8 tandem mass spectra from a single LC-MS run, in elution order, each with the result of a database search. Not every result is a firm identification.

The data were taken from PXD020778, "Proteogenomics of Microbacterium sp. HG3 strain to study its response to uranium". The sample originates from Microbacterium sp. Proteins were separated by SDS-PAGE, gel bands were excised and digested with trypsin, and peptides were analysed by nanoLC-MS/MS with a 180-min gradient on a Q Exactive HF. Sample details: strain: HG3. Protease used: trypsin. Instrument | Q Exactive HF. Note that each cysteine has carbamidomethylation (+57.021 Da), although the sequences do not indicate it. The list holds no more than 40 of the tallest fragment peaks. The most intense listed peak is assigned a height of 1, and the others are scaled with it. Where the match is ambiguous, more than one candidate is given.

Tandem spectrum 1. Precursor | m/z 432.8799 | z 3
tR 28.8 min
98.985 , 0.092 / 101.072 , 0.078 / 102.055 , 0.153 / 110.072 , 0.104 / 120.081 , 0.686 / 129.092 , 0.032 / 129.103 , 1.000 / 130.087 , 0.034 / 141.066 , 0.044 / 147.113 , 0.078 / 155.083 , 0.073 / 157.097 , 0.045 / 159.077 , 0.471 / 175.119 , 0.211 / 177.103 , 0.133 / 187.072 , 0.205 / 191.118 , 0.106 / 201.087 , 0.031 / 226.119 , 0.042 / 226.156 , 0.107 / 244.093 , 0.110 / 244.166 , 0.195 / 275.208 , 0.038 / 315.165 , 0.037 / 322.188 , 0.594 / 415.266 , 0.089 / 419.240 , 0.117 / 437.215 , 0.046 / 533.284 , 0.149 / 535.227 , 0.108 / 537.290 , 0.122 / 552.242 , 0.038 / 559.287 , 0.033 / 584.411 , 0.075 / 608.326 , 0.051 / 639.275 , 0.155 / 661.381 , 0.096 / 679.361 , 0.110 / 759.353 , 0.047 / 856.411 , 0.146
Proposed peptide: MKAEVVSDDFR
Reliability: 0.99
What each peak is: y1 +R 175.12 | y2 +F 322.19 | y3 +D 437.22 | y4 +D 552.24 | y5 +S 639.28 | b5 559.29 | immonium E 102.06 | immonium F 120.08

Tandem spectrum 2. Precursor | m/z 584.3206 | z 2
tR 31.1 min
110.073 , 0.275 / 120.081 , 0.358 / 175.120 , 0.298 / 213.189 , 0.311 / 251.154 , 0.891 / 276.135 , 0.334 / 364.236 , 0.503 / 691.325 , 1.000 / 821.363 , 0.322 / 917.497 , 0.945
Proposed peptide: LHLLPTCGTR
Reliability: 0.90
What each peak is: y1 +R 175.12 | y6 691.33 | y8 +LL 917.50 | b2 +LH 251.15 | b3 +L 364.24 | immonium H 110.07

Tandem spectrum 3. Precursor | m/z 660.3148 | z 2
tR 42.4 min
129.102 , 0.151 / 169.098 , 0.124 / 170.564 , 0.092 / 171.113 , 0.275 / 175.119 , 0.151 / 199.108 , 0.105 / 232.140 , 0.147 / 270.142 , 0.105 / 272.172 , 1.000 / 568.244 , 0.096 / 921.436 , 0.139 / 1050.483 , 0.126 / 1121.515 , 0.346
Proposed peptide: TPAEEFNEAVGR
Reliability: 0.90
What each peak is: y1 +R 175.12 | y2 +G 232.14 | y8 921.44 | y9 +E 1050.48 | y10 +A 1121.52 | b2 +TP 199.11 | b3 +A 270.14 | a2 171.11 | internal PA 169.10

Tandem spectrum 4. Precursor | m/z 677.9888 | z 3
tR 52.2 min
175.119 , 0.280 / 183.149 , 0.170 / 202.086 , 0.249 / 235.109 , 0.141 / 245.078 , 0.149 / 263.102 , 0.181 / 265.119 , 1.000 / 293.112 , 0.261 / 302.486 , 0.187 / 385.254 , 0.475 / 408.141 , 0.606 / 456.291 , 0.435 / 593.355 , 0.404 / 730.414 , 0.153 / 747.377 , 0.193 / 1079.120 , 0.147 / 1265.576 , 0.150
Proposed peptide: YEDFIVEDYQHHAPIR
Reliability: 0.90
What each peak is: y1 +R 175.12 | y3 +PI 385.25 | y4 +A 456.29 | y5 +H 593.36 | y6 +H 730.41 | b2 +YE 293.11 | b3 +D 408.14 | a2 265.12 | internal DF-CO 235.11 | internal ED 245.08 | internal DF 263.10

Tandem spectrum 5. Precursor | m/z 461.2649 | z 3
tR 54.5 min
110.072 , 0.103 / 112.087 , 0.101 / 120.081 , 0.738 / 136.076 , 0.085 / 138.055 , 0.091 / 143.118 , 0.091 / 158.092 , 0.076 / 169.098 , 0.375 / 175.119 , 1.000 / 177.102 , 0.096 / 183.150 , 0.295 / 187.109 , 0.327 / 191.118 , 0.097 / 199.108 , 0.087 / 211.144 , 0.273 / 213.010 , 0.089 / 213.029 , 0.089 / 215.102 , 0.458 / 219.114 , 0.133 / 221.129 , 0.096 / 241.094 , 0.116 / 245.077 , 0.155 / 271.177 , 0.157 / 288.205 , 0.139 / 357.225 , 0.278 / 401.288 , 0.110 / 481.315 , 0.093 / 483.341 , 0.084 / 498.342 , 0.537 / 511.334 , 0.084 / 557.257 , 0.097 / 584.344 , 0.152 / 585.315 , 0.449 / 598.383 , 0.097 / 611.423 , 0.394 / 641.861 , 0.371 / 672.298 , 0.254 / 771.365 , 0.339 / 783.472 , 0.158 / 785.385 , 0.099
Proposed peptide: VDEVRGDLPLIR
Reliability: 0.50
Next best: VDEVRGDLPLLR (0.50)
What each peak is (best match): y1 +R 175.12 | y2 +I 288.21 | y3 +L 401.29 | y4 +P 498.34 | y5 +L 611.42 | y7 +GD 783.47 | y10(2+) +EVR 584.34 | y11(2+) +D 641.86 | b2 +VD 215.10 | b7 771.37 | y1-NH3 158.09 | y2-NH3 271.18 | y4-NH3 481.32 | a2 187.11 | internal LP-CO 183.15 | internal LP 211.14 | internal DE 245.08 | immonium R-NH3 112.09

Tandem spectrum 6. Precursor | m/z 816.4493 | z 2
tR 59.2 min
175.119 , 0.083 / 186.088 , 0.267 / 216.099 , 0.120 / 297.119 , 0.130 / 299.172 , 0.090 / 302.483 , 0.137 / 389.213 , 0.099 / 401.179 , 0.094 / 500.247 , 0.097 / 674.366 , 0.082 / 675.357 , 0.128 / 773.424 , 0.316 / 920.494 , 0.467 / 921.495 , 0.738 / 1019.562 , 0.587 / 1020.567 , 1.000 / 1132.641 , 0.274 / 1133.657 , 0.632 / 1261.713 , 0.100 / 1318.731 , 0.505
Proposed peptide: VSQGQIVFVNSGAGLR
Reliability: 0.90
What each peak is: y1 +R 175.12 | y7 674.37 | y8 +V 773.42 | y9 +F 920.49 | y10 +V 1019.56 | y11 +I 1132.64 | b5 500.25 | internal GAG 186.09 | internal SGA 216.10 | internal GQI 299.17 | internal SQGQ 401.18

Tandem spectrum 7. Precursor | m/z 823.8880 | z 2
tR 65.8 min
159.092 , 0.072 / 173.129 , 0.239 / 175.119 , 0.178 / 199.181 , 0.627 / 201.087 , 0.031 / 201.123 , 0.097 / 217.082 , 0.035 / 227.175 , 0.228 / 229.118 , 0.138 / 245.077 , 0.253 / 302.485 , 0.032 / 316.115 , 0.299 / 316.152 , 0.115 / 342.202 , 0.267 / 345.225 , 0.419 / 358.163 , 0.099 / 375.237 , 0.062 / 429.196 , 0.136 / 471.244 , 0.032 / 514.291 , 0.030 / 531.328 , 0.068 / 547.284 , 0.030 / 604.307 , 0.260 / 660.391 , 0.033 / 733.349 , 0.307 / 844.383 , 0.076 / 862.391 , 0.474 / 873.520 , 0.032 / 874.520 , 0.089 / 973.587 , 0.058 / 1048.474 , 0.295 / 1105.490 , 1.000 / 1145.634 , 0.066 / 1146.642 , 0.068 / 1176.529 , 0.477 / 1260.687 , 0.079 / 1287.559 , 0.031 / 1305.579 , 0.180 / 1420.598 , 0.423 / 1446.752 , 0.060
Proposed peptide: LLDEAGWEEGSDGIR
Reliability: 0.99
What each peak is: y1 +R 175.12 | y3 +GI 345.23 | y5 +SD 547.28 | y6 +G 604.31 | y7 +E 733.35 | y8 +E 862.39 | y9 +W 1048.47 | y10 +G 1105.49 | y11 +A 1176.53 | y12 +E 1305.58 | y13 +D 1420.60 | b2 +LL 227.18 | b3 +D 342.20 | b4 +E 471.24 | y8-H2O 844.38 | y12-H2O 1287.56 | a2 199.18 | internal EA 201.09 | internal LD-CO 201.12 | internal DE-CO 217.08 | internal LD 229.12 | internal DE 245.08 | internal DEA 316.12 | internal LDE 358.16 | internal LDEA 429.20 | immonium W 159.09

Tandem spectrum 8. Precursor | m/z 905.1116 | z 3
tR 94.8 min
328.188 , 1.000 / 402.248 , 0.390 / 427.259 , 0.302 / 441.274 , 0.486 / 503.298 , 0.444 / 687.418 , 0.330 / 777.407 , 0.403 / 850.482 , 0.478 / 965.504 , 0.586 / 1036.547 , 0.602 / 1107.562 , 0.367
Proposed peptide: LDVLVLNASGGM[+15.9949]ESGM[+15.9949]AADYALTLNR
Reliability: 0.90
What each peak is: y3 +LNR 402.25 | y4 +T 503.30 | y6 +AL 687.42 | y7 +Y 850.48 | y8 +D 965.50 | y9 +A 1036.55 | b3 +LDV 328.19 | b4 +L 441.27 | internal DVLV 427.26